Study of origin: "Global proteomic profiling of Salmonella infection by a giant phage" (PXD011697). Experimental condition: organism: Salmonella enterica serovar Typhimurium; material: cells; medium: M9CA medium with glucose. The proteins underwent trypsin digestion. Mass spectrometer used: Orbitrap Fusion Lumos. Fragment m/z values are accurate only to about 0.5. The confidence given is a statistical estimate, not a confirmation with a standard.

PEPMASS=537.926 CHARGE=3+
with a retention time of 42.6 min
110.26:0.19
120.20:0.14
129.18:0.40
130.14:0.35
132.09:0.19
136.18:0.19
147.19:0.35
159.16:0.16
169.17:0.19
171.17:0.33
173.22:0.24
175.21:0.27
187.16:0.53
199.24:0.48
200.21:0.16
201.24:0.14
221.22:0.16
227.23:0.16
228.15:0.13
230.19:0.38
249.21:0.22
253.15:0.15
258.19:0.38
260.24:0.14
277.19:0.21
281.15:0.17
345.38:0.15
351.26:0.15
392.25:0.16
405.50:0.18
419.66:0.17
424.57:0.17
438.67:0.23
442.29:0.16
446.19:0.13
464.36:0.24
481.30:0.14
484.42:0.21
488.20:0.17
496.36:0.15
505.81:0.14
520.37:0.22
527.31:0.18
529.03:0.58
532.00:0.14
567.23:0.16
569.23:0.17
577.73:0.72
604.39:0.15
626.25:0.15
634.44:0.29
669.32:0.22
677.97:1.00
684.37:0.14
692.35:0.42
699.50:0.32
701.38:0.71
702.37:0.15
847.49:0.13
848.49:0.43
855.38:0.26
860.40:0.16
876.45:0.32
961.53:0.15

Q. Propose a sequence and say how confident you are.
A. AWSITTNHPYHRE (high, 99%)

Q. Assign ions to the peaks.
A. imm H (110.26) | imm Y (136.18) | imm W (159.16) | a2+ (230.19) | b2+ (258.19) | y5++ (351.26) | y6++ (419.66) | y8++ (527.31) | prec-H2O+++ (532.00) | y9++ (577.73) | y4+ (604.39) | y10++ (634.44) | y11++ (677.97) | y5-NH3+ (684.37) | y5+ (701.38) | y5+ isotope (702.37)

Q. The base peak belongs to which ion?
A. The peak at m/z 677.97 comes from y11++, that is, the last 11 residues (SITTNHPYHRE), charge 2+.